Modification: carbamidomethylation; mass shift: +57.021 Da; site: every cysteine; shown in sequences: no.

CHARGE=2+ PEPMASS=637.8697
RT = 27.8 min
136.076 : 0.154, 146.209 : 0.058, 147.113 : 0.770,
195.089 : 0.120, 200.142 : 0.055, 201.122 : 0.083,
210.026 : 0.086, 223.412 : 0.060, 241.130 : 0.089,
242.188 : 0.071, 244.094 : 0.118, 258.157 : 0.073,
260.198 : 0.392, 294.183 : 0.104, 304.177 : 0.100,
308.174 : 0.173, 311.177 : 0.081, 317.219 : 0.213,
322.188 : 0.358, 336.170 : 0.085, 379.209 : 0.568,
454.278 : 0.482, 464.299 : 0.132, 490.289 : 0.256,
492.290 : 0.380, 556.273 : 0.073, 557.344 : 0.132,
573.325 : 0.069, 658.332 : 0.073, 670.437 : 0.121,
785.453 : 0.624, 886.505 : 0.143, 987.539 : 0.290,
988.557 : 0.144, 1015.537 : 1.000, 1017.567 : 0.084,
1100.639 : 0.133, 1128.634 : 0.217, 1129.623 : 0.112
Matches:
1. TRVSLIDTEIK	99%
Elemental formula: C55H99N15O19; Monoisotopic mass: 1273.7242 Da; Mass error: +0.5 ppm; Bond coverage: 7 of 10; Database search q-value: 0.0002; Measured neutral mass: 1273.725 Da
Marked peaks:
| m/z | ion |
|---|---|
| 147.113 | y1 +K |
| 260.198 | y2 +I |
| 490.289 | y4 +TE |
| 1017.567 | y9 |
| 258.157 | b2 +TR |
| 557.344 | b5 +VSL |
| 670.437 | b6 +I |
| 785.453 | b7 +D |
| 886.505 | b8 +T |
| 1015.537 | b9 +E |
| 1128.634 | b10 +I |
| 242.188 | y2-H2O |
| 241.130 | b2-NH3 |
| 1100.639 | a10 |
| 201.122 | SL internal |

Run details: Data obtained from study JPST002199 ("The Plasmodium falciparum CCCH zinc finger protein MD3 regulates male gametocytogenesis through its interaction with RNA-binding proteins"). The proteins were cleaved with trypsin. Fragmentation technique: HCD.